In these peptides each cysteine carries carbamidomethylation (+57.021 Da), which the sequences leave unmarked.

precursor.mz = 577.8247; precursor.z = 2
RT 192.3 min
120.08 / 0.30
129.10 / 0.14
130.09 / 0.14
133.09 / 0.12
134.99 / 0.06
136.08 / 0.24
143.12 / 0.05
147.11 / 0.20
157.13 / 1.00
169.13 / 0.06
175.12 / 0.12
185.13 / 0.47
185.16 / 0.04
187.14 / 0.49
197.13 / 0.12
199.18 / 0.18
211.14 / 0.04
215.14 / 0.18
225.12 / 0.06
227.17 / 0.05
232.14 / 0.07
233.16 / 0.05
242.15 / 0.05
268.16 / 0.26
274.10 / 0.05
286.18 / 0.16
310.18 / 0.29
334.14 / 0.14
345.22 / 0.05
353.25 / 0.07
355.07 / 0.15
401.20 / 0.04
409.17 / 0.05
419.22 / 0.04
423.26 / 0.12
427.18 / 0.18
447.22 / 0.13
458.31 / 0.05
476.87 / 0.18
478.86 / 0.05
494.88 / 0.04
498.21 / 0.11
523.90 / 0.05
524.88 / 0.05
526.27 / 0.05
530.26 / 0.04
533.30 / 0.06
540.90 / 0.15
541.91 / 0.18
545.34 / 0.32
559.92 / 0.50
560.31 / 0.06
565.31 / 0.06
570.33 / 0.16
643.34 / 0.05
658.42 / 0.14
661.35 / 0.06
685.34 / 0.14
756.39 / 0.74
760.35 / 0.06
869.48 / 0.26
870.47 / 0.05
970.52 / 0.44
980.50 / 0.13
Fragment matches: 120.08: immonium F | 129.10: y1-H2O | 130.09: y1-NH3 | 136.08: immonium Y | 147.11: y1 | 157.13: a2 | 185.13: b2 | 187.14: LT-CO internal | 197.13: LT-H2O internal | 215.14: LT internal | 268.16: b3-H2O | 286.18: b3 | 310.18: y2 | 334.14: ADF internal | 423.26: y3 | 447.22: LADF internal | 533.30: y9-H2O 2+ | 570.33: y4 | 685.34: y5 | 756.39: y6 | 869.48: y7 | 970.52: y8
Best candidate: ALTLADFIYK (99%)
Modifications: none
Cleavages seen: 8 of 9
Taxon: Homo sapiens
Measured neutral mass: 1153.635 Da
Order not fixed by the main ion series: A1-L2

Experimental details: This one is from Homo sapiens. Sample conditions: material: colorectal tissue, microdissected cells (FFPE); clinical group: normal mucosa. The data were collected using HCD fragmentation.